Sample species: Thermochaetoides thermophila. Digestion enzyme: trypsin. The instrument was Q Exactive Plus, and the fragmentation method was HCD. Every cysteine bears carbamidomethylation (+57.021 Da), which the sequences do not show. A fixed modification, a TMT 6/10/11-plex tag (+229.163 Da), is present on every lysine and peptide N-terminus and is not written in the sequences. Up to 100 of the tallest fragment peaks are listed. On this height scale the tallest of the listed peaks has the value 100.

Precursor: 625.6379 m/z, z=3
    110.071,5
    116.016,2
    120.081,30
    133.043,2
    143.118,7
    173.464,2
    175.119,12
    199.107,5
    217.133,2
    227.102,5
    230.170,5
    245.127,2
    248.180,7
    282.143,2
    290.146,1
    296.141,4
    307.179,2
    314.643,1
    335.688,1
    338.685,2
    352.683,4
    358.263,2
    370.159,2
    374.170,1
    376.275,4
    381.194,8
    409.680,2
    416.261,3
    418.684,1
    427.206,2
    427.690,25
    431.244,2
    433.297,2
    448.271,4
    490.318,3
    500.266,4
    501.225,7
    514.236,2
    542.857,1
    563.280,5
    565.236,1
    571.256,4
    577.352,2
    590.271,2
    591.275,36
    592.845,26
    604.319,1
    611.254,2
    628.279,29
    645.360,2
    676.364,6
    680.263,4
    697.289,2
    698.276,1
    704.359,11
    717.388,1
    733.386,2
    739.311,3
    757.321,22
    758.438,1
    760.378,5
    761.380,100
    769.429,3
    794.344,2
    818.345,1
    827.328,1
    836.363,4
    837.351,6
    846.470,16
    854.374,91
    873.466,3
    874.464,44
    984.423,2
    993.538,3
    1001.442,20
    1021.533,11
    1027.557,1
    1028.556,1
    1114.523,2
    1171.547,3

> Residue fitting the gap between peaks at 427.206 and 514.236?
Delta = 87.030; match: serine (S) (residue mass 87.032).

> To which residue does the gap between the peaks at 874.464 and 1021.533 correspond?
They sit 147.069 apart, and that matches phenylalanine (F) (residue mass 147.068).

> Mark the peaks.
[(110.071, "immonium H"), (120.081, "immonium F"), (133.043, "immonium C(cam)"), (175.119, "y1"), (199.107, "int PE-CO"), (217.133, "int FP-CO"), (227.102, "int PE"), (230.170, "cleaved tag"), (245.127, "int FP"), (290.146, "y2"), (314.643, "y6^2"), (370.159, "y7-H2O^2"), (374.170, "int FPE"), (418.684, "y8-H2O^2"), (427.206, "y3"), (427.690, "y8^2"), (431.244, "b3"), (501.225, "y9^2"), (514.236, "y4"), (563.280, "a4"), (565.236, "int PEGGSH"), (571.256, "y5"), (591.275, "b4"), (611.254, "y6-NH3"), (628.279, "y6"), (676.364, "a5"), (704.359, "b5"), (733.386, "a6"), (739.311, "y7-H2O"), (757.321, "y7"), (761.380, "b6"), (836.363, "y8-H2O"), (837.351, "y8-NH3"), (846.470, "a7"), (854.374, "y8"), (874.464, "b7"), (984.423, "y9-NH3"), (993.538, "a8"), (1001.442, "y9"), (1021.533, "b8"), (1114.523, "y10"), (1171.547, "y11")]

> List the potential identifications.
SGGCIGIFPEGGSHDR
Certainty: 0.99

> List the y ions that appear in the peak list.
y1, y2, y3, y4, y5, y6, y7, y8, y9, y10 and y11.